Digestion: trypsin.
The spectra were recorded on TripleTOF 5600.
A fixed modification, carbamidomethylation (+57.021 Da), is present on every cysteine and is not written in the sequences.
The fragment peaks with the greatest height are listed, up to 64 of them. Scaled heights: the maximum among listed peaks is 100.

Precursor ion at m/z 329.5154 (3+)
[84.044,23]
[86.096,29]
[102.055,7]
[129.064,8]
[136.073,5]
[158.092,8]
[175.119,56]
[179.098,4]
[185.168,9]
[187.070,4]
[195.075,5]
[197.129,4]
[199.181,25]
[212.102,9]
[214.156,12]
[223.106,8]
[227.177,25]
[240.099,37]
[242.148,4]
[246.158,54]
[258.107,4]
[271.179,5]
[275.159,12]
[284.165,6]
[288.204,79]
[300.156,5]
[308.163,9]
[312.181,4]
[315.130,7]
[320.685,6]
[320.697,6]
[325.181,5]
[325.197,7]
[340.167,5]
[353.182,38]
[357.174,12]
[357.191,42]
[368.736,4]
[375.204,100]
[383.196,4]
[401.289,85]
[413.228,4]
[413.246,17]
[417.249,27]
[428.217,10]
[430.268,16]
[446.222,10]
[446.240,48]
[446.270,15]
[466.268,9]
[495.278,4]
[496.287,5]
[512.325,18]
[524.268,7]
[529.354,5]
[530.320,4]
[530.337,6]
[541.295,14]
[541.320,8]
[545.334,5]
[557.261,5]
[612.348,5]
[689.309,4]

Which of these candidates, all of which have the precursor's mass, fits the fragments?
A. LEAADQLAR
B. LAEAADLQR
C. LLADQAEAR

C fits best.

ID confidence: 99%
Ions assigned: 84.044 (imm. E-H2O); 86.096 (imm. L/I); 102.055 (imm. E); 158.092 (y1-NH3); 175.119 (y1); 179.098 (y3-H2O++); 199.181 (a2); 227.177 (b2); 246.158 (y2); 300.156 (internal LAD); 315.130 (internal ADQ); 357.191 (y3-H2O); 375.204 (y3); 413.246 (b4); 428.217 (y4-H2O); 446.240 (y4); 524.268 (b5-NH3); 541.295 (b5); 557.261 (y5-NH3); 612.348 (b6); 689.309 (y6)